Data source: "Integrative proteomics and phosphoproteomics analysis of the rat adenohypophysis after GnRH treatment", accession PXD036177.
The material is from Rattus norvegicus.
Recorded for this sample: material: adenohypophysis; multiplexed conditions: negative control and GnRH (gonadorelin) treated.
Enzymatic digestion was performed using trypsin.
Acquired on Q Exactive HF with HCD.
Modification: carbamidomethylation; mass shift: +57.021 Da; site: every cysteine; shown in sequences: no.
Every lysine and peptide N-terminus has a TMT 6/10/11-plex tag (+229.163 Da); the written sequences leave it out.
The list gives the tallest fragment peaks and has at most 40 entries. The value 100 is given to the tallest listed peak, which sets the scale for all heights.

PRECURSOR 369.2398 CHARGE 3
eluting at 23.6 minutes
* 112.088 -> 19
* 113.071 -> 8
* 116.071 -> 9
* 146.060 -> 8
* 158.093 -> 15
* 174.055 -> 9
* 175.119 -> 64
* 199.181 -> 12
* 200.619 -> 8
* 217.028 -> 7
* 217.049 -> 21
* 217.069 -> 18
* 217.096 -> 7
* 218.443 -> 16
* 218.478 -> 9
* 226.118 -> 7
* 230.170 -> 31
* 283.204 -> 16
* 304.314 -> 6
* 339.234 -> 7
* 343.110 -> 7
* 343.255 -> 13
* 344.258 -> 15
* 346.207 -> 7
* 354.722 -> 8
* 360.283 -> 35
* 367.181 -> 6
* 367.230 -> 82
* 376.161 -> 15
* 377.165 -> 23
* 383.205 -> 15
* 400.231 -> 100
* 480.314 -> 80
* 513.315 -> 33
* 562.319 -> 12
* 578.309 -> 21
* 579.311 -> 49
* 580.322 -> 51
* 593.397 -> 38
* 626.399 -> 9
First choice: HIIIPQR
Confidence: 0.98
Modified residues: only the fixed ones
Chemical formula: C48[13C]4H89N14[15N]O11
Mass error: +0.5 ppm
Matched intensity: 55%
Bond coverage: 5 of 6
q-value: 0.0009
Neutral mass: 1104.698 Da
Residues the ladder does not order: P5-Q6
Peak assignments:
112.088	R-NH3 immonium
158.093	y1-NH3
175.119	y1
200.619	y3^2+
226.118	int(PQ)
230.170	intact tag
339.234	a1
367.230	b1
383.205	y3-NH3
400.231	y3
480.314	b2
513.315	y4
593.397	b3
626.399	y5